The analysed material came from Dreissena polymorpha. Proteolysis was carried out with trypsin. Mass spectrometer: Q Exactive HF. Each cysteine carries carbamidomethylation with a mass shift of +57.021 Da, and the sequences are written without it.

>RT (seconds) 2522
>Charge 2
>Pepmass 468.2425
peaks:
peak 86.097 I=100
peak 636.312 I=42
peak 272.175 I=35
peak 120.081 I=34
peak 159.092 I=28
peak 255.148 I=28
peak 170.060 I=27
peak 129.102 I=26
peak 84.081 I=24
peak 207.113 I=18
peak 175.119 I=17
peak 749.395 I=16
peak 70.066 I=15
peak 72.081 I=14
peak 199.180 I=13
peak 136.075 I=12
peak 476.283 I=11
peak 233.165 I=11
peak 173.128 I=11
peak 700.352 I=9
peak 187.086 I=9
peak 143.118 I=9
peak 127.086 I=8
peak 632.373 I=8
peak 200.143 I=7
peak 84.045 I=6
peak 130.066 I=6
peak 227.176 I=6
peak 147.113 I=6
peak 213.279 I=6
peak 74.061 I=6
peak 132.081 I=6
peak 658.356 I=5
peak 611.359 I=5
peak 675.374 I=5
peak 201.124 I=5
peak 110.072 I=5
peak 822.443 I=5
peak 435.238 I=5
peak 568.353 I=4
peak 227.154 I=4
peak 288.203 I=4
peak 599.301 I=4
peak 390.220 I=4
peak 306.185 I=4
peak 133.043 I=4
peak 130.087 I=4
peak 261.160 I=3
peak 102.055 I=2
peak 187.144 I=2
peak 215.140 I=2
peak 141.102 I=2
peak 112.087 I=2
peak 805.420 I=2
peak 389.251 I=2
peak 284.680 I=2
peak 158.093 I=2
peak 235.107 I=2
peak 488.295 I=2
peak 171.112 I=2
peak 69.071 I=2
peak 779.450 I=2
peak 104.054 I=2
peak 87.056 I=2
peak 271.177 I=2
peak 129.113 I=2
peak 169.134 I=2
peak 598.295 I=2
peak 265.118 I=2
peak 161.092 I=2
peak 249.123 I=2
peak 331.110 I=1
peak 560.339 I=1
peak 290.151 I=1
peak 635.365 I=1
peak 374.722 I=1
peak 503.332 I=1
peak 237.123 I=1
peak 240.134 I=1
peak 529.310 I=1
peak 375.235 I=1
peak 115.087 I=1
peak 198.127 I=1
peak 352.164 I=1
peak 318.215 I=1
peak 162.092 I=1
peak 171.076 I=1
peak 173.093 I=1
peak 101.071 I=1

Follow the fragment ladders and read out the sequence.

Precursor m/z = 468.2425, charge = 2+, neutral mass = 934.470 Da.

y ladder as read from the C-terminus, with water plus a proton (19.018) as the base:
y1 175.119: +156.101 = R
y2 288.203: +113.084 = L/I
y3 389.251: +101.048 = T
y4 476.283: +87.032 = S
y5 636.312: +160.029 = C(+57.02)
y6 749.395: +113.083 = L/I
Step from the final y ion to the whole peptide (MH+): 186.08 = W

The match is the peptide WICSTIR. Its calculated mass is 934.469 Da. The mass differences alone cannot distinguish L from I.

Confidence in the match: confident, 99%
Assignments: 74.06 is T immonium, 86.10 is L/I immonium, 112.09 is R-NH3 immonium, 129.11 is R immonium, 133.04 is C(cam) immonium, 158.09 is y1-NH3, 159.09 is W immonium, 175.12 is y1, 271.18 is y2-NH3, 272.18 is a2, 288.20 is y2, 389.25 is y3, 476.28 is y4, 636.31 is y5, 749.40 is y6